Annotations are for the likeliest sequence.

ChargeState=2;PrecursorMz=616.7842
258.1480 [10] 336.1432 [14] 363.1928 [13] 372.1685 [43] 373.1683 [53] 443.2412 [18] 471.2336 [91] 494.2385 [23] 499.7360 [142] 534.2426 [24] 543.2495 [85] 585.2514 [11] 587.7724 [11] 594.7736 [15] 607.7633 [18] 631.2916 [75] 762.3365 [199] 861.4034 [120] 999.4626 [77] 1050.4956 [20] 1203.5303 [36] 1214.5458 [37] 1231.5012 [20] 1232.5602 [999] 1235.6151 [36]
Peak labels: 363.1928 y3, 372.1685 b3, 443.2412 a4, 471.2336 b4, 494.2385 y4, 499.7360 y8++, 534.2426 y9-H2O++, 543.2495 y9++, 631.2916 y5, 762.3365 y6, 861.4034 y7, 1232.5602 prec
Sequence: FSHVMHMTSR (0.99)
PTMs: none | Theoretical neutral mass: 1231.5590 Da | Error: -4.2 ppm | From protein: Anthranilate synthase (Amuc_1531, B2ULG5) | Residues: 334-343 | Taxon: Akkermansia muciniphila | Neutral mass: 1231.554 Da

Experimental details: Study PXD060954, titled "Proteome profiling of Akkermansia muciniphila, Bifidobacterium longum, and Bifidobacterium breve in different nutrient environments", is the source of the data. The sample is from Akkermansia muciniphila ATCC BAA-835. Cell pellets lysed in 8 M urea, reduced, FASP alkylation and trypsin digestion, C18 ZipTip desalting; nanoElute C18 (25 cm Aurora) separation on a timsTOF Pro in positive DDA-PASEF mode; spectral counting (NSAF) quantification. Conditions of this sample: strain: ATCC BAA-835; treatment: monoculture; medium: BHI base medium; material: cell pellet; time: 24 h. Enzymatic digestion was performed using trypsin. Spectra were acquired on timsTOF Pro.